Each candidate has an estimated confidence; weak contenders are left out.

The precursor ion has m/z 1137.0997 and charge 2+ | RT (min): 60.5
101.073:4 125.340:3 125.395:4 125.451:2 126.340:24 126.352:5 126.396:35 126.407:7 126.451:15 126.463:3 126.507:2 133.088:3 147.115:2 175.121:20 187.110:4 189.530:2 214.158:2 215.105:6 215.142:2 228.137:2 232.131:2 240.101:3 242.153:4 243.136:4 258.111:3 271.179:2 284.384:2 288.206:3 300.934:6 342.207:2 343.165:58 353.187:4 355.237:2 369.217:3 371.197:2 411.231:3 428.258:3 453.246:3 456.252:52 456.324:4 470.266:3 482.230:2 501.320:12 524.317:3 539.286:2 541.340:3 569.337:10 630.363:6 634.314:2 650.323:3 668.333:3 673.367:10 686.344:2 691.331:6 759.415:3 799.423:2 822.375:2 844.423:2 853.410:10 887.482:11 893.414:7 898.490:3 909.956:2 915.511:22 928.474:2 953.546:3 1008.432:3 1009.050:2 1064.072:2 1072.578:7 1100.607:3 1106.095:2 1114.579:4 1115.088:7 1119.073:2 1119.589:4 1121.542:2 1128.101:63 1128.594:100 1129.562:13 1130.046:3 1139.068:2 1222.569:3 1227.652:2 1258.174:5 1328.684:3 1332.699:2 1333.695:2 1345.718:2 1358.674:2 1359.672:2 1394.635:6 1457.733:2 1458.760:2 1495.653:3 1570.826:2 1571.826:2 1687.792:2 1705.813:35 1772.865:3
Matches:
1. EQLESVLETLTDREENVLR (prob. 99%)
Modified residues: none | Explained intensity: 44% | Cleavages seen: 13 of 18 | Protein match: RNA polymerase sigma factor SigA (rpoD, A0AB35G0F0) | Precursor neutral mass: 2272.185 Da
Labelled peaks: precursor-NH3^2 (1128.594), precursor-H2O^2 (1128.101), y7 (915.511), y1 (175.121), y4 (501.320), y15^2 (887.482), y11^2 (673.367), y18^2 (1072.578), y5 (630.363), internal QL (242.153), internal SV (187.110), b3-H2O (353.187), internal LE (243.136), Q immonium (101.073), y11-NH3 (1328.684), b6-H2O (668.333), y6 (759.415), b2 (258.111), b15 (1772.865), y2 (288.206), b2-H2O (240.101), y7-NH3 (898.490), y12-NH3 (1457.733), internal VLE (342.207), b4-H2O (482.230), b12 M+1 (1359.672), b8 (928.474), y11 (1345.718), y13-NH3 M+1 (1571.826), y18-NH3^2 (1064.072), b12 (1358.674), b3 (371.197), y13-NH3 (1570.826), y10-NH3 (1227.652), internal TL (215.142), y2-NH3 (271.179), b6 (686.344), internal QL-CO (214.158), b7 (799.423)
Looks chimeric with: DVQLLPLTGDTLDAMGGTEAEK, charge 2, m/z 1137.58; its peaks: y1 (147.115), b2 (215.105), b3 (343.165), b4 (456.252), b5 (569.337), y6 (634.314), y7 (691.331), y8 (822.375), y9 (893.414), y12 (1222.569), y14 (1394.635), y17 (1705.813)

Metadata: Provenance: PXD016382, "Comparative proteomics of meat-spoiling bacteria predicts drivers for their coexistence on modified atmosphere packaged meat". Enzymatic digestion was performed using trypsin. MS instrument: Q Exactive HF-X | fragmentation: HCD.